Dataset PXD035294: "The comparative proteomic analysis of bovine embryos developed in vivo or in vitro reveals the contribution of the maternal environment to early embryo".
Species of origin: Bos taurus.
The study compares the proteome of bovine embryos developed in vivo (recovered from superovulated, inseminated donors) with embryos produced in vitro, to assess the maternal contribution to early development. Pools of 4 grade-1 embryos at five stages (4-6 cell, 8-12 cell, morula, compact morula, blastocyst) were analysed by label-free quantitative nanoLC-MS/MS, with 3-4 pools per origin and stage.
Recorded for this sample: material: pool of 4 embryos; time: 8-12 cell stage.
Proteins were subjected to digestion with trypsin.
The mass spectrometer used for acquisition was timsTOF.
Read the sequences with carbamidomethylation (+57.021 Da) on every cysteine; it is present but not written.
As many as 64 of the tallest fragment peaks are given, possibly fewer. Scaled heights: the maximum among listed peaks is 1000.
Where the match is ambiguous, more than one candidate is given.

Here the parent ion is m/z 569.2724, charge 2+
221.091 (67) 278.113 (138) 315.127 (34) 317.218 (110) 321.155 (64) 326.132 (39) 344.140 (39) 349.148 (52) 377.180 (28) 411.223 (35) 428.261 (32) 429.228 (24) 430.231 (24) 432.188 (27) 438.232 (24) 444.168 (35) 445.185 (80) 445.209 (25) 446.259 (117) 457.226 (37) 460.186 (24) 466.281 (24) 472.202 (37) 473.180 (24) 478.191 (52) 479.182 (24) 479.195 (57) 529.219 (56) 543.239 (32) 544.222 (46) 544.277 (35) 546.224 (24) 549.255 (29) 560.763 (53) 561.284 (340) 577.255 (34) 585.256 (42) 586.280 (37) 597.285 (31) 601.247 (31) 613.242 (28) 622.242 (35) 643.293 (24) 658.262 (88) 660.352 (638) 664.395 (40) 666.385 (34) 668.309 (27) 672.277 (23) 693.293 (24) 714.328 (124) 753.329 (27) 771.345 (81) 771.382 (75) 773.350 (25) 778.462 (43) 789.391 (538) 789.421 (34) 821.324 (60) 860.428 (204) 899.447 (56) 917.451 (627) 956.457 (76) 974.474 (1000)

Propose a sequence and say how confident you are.
  YGGAEVDELGK [almost certain, 99%]

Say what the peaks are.
317.218 = y3 +LGK, 446.259 = y4 +E, 561.284 = y5 +D, 660.352 = y6 +V, 789.391 = y7 +E, 860.428 = y8 +A, 917.451 = y9 +G, 974.474 = y10 +G, 221.091 = b2 +YG, 278.113 = b3 +G, 349.148 = b4 +A, 478.191 = b5 +E, 577.255 = b6 +V, 821.324 = b8 +DE, 429.228 = y4-NH3, 771.382 = y7-H2O, 899.447 = y9-H2O, 956.457 = y10-H2O, 460.186 = b5-H2O, 321.155 = a4, 560.763 = prec-NH3(2+), 315.127 = internal-GGAE, 457.226 = internal-VDEL

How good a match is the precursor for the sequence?
Using the theoretical m/z of 569.2748, one obtains an error of -4.1 ppm.

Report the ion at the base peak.
That peak, m/z 974.474, is y10: the last 10 residues (GGAEVDELGK), charge 1+.

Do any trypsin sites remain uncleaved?
Count: 0.

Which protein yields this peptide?
Phosphatidylethanolamine-binding protein 1 (PEBP1, P13696), residues 29 to 39.